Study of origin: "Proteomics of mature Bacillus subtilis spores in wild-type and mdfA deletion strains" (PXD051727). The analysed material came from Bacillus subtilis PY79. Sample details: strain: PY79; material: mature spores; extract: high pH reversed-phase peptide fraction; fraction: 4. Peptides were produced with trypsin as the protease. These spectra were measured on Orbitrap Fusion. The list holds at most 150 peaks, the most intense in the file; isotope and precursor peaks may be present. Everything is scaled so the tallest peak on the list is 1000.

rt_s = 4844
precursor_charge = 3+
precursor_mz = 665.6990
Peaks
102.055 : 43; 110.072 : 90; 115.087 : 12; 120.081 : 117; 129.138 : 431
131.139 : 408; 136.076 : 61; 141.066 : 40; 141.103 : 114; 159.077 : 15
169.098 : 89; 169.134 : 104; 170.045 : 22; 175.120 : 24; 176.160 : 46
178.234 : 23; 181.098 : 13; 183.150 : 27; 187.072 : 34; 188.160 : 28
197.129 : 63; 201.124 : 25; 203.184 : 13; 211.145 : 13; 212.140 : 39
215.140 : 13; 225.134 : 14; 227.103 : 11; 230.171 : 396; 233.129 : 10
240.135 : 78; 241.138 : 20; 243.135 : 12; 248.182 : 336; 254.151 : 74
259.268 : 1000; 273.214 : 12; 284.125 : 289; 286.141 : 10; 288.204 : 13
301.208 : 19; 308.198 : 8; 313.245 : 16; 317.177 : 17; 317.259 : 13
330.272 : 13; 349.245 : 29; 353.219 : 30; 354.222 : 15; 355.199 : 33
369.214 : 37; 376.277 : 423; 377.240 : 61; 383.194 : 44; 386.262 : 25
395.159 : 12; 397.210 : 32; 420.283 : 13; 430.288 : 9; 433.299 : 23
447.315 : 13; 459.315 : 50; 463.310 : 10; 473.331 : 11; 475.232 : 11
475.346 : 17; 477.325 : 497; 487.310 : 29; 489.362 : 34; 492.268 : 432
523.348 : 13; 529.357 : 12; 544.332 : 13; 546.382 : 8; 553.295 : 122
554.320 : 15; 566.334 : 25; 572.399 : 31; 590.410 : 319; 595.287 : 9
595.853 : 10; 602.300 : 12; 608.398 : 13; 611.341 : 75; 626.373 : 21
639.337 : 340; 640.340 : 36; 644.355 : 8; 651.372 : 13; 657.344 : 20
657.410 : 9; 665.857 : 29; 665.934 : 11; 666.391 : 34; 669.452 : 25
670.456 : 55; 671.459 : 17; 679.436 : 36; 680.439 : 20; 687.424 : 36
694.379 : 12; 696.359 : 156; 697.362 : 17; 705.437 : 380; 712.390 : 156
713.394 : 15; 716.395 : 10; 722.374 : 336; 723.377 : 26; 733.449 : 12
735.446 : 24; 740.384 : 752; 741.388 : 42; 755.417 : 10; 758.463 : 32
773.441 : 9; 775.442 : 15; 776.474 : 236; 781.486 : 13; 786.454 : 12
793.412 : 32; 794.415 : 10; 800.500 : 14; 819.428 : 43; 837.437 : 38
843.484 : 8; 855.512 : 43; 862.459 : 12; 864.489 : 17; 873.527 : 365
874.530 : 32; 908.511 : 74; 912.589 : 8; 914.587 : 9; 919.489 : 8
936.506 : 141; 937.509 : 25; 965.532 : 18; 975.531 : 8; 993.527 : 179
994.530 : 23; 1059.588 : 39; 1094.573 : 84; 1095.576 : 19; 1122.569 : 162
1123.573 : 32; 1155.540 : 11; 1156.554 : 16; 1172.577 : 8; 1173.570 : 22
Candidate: (+229.16)-FDFTPVGEPAN(+0.98)LTK(+229.16)
P(correct): 99%
Mods: a TMT 6/10/11-plex tag on the N-terminus, deamidation on N11 and a TMT 6/10/11-plex tag on K14 | Molecular formula: C87[13C]8H145N17[15N]2O27 | Calculated monoisotopic mass: 1994.0766 Da | Share of listed intensity explained: 70% | Bonds covered: 13 of 13 | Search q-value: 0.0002 | Species: Bacillus subtilis
Peak identities: 102.055 [immonium E], 120.081 [immonium F], 129.138 [reporter ion], 131.139 [reporter ion], 141.103 [internal-PA-CO], 159.077 [internal-GE-CO], 169.098 [internal-PA], 169.134 [internal-PV-CO], 187.072 [internal-GE], 197.129 [internal-PV], 215.140 [internal-LT], 227.103 [internal-EP], 230.171 [whole tag], 254.151 [internal-PVG], 284.125 [internal-GEP], 286.141 [internal-VGE], 349.245 [a1+], 353.219 [y4++], 355.199 [internal-TPVG], 376.277 [y1+], 377.240 [b1+], 383.194 [internal-PVGE], 397.210 [internal-PAN(+0.98)L], 459.315 [y2-H2O+], 477.325 [y2+], 492.268 [b2+], 572.399 [y3-H2O+], 590.410 [y3+], 611.341 [a3+], 639.337 [b3+], 640.340 [b3+ M+1], 687.424 [y4-H2O+], 705.437 [y4+], 712.390 [a4+], 713.394 [a4+ M+1], 722.374 [b4-H2O+], 723.377 [b4-H2O+ M+1], 740.384 [b4+], 741.388 [b4+ M+1], 758.463 [y5-H2O+], 776.474 [y5+], 819.428 [b5-H2O+], 837.437 [b5+], 855.512 [y6-H2O+], 873.527 [y6+], 874.530 [y6+ M+1], 908.511 [a6+], 936.506 [b6+], 937.509 [b6+ M+1], 965.532 [a7+], 993.527 [b7+], 994.530 [b7+ M+1], 1059.588 [y8+], 1094.573 [a8+], 1095.576 [a8+ M+1], 1122.569 [b8+], 1123.573 [b8+ M+1]